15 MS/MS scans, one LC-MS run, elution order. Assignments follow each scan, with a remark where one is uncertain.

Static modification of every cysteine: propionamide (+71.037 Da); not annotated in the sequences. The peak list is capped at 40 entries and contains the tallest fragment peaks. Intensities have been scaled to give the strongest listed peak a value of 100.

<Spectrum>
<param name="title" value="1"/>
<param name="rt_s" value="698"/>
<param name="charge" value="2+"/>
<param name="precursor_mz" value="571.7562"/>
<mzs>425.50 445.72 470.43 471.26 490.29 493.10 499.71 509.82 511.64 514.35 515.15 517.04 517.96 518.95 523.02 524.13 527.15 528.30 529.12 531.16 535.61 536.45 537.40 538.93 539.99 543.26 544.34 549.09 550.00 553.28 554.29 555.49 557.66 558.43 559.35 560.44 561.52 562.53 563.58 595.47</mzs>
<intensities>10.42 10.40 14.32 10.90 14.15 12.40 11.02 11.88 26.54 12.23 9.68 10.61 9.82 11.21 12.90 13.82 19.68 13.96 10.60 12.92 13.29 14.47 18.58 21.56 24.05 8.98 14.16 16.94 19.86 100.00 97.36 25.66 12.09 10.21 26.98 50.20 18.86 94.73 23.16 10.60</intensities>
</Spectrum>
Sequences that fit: unassigned

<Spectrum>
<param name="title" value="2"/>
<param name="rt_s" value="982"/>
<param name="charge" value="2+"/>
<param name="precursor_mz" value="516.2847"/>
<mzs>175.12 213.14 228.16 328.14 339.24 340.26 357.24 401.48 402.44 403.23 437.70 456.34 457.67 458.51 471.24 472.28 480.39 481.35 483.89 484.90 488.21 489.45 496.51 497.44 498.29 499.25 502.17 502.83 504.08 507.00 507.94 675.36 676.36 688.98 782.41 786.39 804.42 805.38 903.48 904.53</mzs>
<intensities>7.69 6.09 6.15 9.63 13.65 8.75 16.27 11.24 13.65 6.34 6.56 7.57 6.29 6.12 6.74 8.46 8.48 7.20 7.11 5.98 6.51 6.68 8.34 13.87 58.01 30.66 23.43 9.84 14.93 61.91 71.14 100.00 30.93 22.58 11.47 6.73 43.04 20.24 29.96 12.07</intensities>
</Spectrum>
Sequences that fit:
* KVEPGQAFR [favoured]
Assignments: 175.12 y1, 228.16 b2, 339.24 b3-H2O, 357.24 b3, 507.00 prec-H2O++, 675.36 y6, 676.36 y6 13C, 786.39 y7-H2O, 804.42 y7, 805.38 y7 13C, 903.48 y8, 904.53 y8 13C

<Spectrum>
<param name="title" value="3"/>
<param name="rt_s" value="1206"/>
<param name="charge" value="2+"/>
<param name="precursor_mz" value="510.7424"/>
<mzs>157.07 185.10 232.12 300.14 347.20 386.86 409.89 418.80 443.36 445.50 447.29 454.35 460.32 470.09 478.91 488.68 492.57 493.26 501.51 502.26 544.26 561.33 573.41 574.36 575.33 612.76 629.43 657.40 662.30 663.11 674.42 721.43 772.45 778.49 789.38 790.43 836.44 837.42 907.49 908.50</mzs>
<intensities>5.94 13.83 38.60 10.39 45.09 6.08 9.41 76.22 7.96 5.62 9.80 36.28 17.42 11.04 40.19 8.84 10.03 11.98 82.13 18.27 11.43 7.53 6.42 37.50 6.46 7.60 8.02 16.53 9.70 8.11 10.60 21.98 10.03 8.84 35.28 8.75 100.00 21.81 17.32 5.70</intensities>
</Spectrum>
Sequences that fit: no confident match

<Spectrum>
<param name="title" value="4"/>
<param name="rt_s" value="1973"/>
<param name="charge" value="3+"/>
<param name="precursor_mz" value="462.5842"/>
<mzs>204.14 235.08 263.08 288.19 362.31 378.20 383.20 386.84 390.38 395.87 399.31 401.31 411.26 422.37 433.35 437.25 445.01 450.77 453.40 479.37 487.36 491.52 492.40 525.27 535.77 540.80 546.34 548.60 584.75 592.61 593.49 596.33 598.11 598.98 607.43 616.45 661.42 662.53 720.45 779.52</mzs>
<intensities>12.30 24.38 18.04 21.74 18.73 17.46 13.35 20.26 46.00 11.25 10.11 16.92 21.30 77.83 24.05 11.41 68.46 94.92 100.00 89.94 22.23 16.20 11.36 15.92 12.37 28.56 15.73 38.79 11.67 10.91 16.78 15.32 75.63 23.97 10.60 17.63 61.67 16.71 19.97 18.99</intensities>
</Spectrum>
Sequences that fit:
* EADLNAKDQLLR [secure]
Assignments: 288.19 y2, 383.20 y3-H2O, 386.84 y6++, 401.31 y3, 411.26 b4-H2O, 422.37 y7++, 479.37 y8++, 525.27 b5-H2O, 535.77 y9++, 540.80 b10-H2O++, 593.49 y10++

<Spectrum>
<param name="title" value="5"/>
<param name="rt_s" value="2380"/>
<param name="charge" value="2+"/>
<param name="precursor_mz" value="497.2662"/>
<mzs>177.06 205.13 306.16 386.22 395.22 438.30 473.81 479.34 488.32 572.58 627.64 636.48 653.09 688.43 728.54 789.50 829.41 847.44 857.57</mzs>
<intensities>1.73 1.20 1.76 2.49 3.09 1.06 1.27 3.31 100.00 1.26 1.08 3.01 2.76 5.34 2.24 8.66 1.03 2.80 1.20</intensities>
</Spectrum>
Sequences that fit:
* GFTGEELIK [favoured]
Assignments: 205.13 b2, 306.16 b3, 386.22 y7-H2O++, 395.22 y7++, 488.32 prec-H2O++, 688.43 y6, 789.50 y7, 829.41 b8-H2O, 847.44 b8

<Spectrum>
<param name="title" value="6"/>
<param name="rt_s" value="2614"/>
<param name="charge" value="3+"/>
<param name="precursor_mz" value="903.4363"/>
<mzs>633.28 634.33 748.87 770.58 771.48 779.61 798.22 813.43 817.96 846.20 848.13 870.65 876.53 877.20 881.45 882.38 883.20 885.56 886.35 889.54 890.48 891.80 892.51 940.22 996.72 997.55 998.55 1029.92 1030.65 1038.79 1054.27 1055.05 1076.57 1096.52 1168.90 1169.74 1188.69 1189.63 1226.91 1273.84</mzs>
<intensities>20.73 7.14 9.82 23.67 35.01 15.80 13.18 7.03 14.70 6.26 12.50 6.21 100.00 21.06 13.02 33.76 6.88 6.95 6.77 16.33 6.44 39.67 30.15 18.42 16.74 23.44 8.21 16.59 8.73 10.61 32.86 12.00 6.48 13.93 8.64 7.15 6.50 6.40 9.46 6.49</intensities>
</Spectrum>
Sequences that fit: unassigned

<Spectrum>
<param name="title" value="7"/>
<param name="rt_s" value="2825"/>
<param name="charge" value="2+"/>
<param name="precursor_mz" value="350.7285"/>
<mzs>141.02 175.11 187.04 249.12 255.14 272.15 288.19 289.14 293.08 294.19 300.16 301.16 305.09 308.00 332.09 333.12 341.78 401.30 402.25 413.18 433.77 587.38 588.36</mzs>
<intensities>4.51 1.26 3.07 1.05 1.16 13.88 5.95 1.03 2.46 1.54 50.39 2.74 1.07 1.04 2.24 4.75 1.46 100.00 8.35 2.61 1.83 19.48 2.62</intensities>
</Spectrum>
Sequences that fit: unidentified

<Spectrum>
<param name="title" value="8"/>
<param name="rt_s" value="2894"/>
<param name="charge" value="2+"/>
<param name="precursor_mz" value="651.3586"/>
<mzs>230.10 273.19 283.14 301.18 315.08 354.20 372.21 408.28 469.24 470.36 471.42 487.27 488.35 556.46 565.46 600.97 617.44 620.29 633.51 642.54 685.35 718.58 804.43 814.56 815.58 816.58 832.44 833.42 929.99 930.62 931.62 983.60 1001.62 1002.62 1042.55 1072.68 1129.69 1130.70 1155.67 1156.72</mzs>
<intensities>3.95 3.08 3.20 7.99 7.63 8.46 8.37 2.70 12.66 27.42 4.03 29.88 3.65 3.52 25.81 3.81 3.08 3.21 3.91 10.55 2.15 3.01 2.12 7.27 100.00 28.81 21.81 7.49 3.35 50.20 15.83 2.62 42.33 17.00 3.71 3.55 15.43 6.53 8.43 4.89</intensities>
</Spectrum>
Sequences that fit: no confident match

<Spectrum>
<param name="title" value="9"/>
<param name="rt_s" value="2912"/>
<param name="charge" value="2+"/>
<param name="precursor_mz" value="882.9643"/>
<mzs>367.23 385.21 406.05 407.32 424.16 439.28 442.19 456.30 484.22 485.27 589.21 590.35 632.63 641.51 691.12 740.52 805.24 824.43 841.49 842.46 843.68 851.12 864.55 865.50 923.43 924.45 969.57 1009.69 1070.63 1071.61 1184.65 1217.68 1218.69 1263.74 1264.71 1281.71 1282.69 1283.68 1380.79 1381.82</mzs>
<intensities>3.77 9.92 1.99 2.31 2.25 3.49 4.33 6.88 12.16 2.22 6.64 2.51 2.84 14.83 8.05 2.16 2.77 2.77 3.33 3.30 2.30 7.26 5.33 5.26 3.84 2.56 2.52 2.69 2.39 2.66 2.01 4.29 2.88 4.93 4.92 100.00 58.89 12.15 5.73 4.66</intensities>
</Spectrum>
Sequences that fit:
* VGVEVPNTQTSM[Oxidation]VFLK [secure]
Assignments: 367.23 b4-H2O, 385.21 b4, 407.32 y3, 456.30 a5, 484.22 b5, 641.51 y11++, 691.12 y12++, 740.52 y6, 841.49 y7, 969.57 y8, 1070.63 y9, 1184.65 y10, 1263.74 y11-H2O, 1281.71 y11, 1282.69 y11 13C, 1380.79 y12, 1381.82 y12 13C

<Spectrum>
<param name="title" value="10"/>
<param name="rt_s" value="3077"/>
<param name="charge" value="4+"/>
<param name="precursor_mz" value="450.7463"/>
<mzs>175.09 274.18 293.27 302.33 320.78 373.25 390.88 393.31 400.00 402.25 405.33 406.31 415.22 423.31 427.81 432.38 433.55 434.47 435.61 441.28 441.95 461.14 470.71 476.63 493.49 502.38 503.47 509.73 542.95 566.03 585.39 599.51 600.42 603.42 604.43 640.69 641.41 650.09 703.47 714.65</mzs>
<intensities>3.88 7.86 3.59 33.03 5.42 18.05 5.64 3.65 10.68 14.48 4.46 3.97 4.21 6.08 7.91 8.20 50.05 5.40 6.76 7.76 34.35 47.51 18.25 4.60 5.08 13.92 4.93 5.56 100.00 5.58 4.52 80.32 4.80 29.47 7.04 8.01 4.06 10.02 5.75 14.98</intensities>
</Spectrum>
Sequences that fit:
* TGKDLHGFEVITEVVR [probable]
Assignments: 175.09 y1, 274.18 y2, 302.33 y5++, 373.25 y3, 400.00 b11+++, 402.25 b4, 433.55 b12+++, 493.49 b9++, 502.38 y4, 503.47 y4 13C, 542.95 b10++, 585.39 y5-H2O, 599.51 b11++, 603.42 y5, 604.43 y5 13C, 650.09 b12++, 714.65 b13++

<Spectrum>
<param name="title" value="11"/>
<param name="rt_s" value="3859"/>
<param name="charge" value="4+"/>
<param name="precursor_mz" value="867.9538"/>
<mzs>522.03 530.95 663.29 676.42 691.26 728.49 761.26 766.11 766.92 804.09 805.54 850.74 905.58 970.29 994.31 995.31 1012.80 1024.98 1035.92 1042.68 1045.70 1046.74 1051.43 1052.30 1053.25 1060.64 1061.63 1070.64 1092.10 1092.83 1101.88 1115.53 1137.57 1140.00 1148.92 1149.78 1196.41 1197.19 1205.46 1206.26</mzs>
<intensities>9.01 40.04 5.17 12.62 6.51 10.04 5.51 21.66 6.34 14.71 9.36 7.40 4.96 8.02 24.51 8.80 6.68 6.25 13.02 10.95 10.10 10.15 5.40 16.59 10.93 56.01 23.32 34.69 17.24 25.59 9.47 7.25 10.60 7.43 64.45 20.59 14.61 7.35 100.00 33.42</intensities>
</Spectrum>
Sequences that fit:
* IIGIDLGTSNSAASVMEGNRPVIIPSAEGTTVGGGK [probable]
Assignments: 530.95 y12++, 676.42 y8, 805.54 y9, 905.58 y19++, 970.29 y20++, 994.31 b20++, 1024.98 y32+++, 1035.92 y21++, 1042.68 b21++ or y12-H2O, 1060.64 y12, 1061.63 y12 13C, 1092.10 b22++, 1148.92 b23++, 1196.41 b24-H2O++, 1205.46 b24++

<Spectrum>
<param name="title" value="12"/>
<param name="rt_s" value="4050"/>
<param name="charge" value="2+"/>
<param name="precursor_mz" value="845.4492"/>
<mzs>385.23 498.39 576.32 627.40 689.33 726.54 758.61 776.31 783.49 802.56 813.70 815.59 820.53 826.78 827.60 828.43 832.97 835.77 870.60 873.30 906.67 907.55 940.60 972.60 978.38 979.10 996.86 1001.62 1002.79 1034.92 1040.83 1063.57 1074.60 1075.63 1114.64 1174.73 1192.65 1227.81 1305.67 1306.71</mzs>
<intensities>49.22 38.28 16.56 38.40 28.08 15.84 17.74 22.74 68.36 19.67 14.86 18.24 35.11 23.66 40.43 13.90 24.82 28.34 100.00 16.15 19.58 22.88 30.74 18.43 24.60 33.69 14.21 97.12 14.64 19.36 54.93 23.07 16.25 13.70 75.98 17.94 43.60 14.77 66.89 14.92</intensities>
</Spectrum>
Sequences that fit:
* LDSM[Oxidation]ILMSGVELPIR [secure]
Assignments: 385.23 y3, 498.39 y4, 576.32 b5, 627.40 y5, 689.33 b6, 726.54 y6, 783.49 y7, 820.53 b7, 870.60 y8, 907.55 b8, 1001.62 y9, 1002.79 y9 13C, 1063.57 b10, 1114.64 y10, 1192.65 b11, 1227.81 y11, 1305.67 b12, 1306.71 b12 13C

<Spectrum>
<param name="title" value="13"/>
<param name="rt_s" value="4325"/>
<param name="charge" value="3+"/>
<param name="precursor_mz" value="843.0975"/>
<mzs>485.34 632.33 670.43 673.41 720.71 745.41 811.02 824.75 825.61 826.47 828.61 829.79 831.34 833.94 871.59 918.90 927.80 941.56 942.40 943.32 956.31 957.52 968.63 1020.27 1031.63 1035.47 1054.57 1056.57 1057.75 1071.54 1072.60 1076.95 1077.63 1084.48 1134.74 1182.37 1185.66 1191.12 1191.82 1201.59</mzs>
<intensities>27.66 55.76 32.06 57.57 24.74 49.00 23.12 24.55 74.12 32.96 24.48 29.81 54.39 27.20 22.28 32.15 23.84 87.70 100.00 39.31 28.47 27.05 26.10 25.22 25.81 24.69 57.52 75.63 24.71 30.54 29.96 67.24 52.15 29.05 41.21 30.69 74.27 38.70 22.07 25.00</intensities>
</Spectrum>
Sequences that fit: unassigned

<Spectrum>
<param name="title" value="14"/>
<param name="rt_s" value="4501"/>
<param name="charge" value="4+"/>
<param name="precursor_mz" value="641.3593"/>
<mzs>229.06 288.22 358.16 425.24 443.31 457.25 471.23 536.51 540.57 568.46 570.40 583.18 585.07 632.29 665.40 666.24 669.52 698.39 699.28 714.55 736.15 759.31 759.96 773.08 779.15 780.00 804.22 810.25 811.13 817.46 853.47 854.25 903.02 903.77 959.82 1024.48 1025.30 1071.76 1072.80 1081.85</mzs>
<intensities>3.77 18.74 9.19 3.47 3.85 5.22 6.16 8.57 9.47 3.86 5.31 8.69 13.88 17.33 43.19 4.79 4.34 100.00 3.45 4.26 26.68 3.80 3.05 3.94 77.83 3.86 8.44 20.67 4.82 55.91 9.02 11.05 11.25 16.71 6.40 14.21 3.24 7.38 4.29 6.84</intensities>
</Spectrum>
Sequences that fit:
* IDEIVVFKPLDEADILHIVDIR [probable]
Assignments: 229.06 b2, 288.22 y2, 358.16 b3, 443.31 a4, 471.23 b4, 540.57 y14+++, 570.40 b5, 583.18 y15+++ or y10++, 632.29 y16+++, 665.40 y17+++, 669.52 b6, 698.39 y18+++, 779.15 y20+++, 810.25 y14++, 817.46 y21+++, 1024.48 b9-NH3, 1025.30 b9-NH3 13C, 1071.76 b19-H2O++

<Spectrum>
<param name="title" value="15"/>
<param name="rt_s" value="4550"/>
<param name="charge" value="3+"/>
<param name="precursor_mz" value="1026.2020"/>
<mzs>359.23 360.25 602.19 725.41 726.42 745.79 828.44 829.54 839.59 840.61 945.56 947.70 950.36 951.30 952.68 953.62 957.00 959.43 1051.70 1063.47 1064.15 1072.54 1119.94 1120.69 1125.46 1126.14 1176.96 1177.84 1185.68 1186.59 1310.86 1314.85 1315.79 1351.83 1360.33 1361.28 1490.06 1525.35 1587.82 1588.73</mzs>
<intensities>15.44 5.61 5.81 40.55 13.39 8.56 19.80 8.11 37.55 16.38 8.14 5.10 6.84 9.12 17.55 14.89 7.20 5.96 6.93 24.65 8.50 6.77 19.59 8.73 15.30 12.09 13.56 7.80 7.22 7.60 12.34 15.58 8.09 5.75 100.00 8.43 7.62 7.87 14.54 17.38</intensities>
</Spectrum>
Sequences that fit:
* ILPEEDMPFLEDGTPVELVLNPLGVPSR [probable]
Assignments: 359.23 y3, 725.41 y7, 726.42 y7 13C, 745.79 y14++, 828.44 b7, 829.54 b7 13C, 839.59 y8, 840.61 y8 13C, 952.68 y9, 957.00 b17++, 1051.70 y10, 1063.47 b19++, 1072.54 b9, 1119.94 b20++, 1125.46 y21++, 1176.96 b21++, 1185.68 b10, 1314.85 b11, 1315.79 b11 13C, 1490.06 y14, 1587.82 b14, 1588.73 b14 13C

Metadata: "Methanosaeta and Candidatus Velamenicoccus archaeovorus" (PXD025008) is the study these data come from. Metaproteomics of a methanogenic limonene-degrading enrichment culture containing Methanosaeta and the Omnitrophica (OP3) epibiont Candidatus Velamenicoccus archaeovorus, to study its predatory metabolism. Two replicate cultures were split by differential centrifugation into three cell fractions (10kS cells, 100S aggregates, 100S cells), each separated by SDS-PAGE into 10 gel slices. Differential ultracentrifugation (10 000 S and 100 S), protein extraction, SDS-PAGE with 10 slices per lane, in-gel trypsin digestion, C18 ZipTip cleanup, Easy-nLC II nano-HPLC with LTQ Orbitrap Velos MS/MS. The sample: run type: fraction series; organism: Methanosaeta and Candidatus Velamenicoccus archaeovorus (enrichment culture); material: cells; medium: methanogenic medium with limonene as carbon source; extract: 10 000 S pellet (10kS cells); fraction: gel slice 02. The digesting enzyme was trypsin. Acquisition: CID on LTQ Orbitrap Velos. Fragment masses are of low resolution, good to about 0.5 m/z.